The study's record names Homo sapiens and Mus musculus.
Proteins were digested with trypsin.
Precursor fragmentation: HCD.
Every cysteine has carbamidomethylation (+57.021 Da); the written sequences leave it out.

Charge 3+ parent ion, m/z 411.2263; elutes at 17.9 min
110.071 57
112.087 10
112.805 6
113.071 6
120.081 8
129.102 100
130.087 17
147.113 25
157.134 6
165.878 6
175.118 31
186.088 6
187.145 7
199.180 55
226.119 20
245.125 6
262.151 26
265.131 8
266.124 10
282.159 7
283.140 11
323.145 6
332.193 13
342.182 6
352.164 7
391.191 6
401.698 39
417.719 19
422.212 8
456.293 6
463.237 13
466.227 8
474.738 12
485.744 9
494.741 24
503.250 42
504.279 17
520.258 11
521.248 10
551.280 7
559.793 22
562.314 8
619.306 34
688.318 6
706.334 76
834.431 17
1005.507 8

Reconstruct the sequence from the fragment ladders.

The precursor, m/z 411.2263 with charge state 3+, has neutral mass 1230.657 Da.

y ions read from the C-terminal end; the starting point is water plus a proton (19.018):
y1 175.118: +156.100 = R
y2 262.151: +87.033 = S
y3 391.191: +129.040 = E
y4 504.279: +113.088 = L/I
y5 619.306: +115.027 = D
y6 706.334: +87.028 = S
y7 834.431: +128.097 = K
y9 1005.507: +171.076 = a gap that may be G + N (this step gives no order)
Step from the last y ion to MH+: 226.16 = possibly L/I + L/I

So far the sequence reads [gap 226.16][gap 171.076]KSDLESR, with masses in place of the unread parts. Each L may be isoleucine.

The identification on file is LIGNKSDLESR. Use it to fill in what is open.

The gap of 226.16 is LI, calculated 226.168.
The gap of 171.076 is GN, calculated 171.064.
Peptide mass: 1230.657 Da (calculated).

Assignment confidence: 0.99
Peak labels: {"imm(R-17)": 112.087, "y1": 175.118, "a2": 199.180, "y2-17": 245.125, "y2": 262.151, "y3": 391.191, "y7^2": 417.719, "y8-17^2": 466.227, "y8^2": 474.738, "y9-17^2": 494.741, "y9^2": 503.250, "y4": 504.279, "y10-17^2": 551.280, "y10^2": 559.793, "y5": 619.306, "y6-18": 688.318, "y6": 706.334, "y7": 834.431, "y9": 1005.507}